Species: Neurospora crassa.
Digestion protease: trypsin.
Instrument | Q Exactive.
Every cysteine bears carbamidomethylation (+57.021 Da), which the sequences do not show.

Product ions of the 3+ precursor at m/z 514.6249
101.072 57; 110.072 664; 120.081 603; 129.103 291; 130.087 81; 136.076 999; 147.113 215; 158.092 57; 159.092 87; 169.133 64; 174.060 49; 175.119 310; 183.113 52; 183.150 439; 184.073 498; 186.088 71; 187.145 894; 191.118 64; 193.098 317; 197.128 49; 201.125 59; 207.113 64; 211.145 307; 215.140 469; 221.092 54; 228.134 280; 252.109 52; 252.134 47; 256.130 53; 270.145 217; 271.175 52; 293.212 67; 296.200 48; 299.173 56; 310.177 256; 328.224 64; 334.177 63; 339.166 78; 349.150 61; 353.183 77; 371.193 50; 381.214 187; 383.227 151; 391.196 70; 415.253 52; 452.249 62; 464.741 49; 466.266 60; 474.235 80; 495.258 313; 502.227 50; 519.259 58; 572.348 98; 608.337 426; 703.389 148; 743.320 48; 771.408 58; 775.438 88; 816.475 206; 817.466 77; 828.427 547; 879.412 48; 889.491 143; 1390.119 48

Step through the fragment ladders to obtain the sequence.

The precursor at m/z 514.6249 with charge 3+ has a neutral mass of 1540.853 Da.

y-ion series, C-terminus onward, starting at 19.018 (water plus a proton):
y1 147.113: +128.095 = K
y2 310.177: +163.064 = Y
y3 381.214: +71.037 = A
y4 495.258: +114.044 = N
y5 608.337: +113.079 = L/I
y6 771.408: +163.071 = Y
y7 828.427: +57.019 = G
From the last y ion to the whole peptide (MH+): 713.43 = residues not identified by this step

From the N-terminus, the b series, with one proton (1.007) as its origin:
b2 215.140: +214.133 = tentatively L/I + T, order unknown
b3 328.224: +113.084 = L/I
b4 415.253: +87.029 = S

From b 415.253, y 828.427 and the neutral mass: 299.19 = residues not identified by this step

Combined: <gap 214.133>LS<gap 299.19>GYLNAYK. These steps give only the mass of each gap. Mass does not tell L from I, so L stands for either.

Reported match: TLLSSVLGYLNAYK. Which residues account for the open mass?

TL weighs 214.132, for the gap of 214.133.
SVL weighs 299.185, for the gap of 299.19.
Peptide mass: 1540.850 Da (calculated).

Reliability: 99%
Marked peaks: y1 147.113 | y2 310.177 | y3 381.214 | y4 495.258 | y5 608.337 | y6 771.408 | y7 828.427 | b2 215.140 | b3 328.224 | b4 415.253 | y1-H2O 129.103 | y1-NH3 130.087 | b2-H2O 197.128 | a2 187.145 | internal NA-CO 158.092 | internal LS-H2O 183.113 | internal NA 186.088 | internal GY-CO 193.098 | internal LS 201.125 | internal GY 221.092 | internal LN 228.134 | internal LNA 299.173 | internal LGY 334.177 | internal NAY 349.150 | internal YLN 391.196 | Y immonium 136.076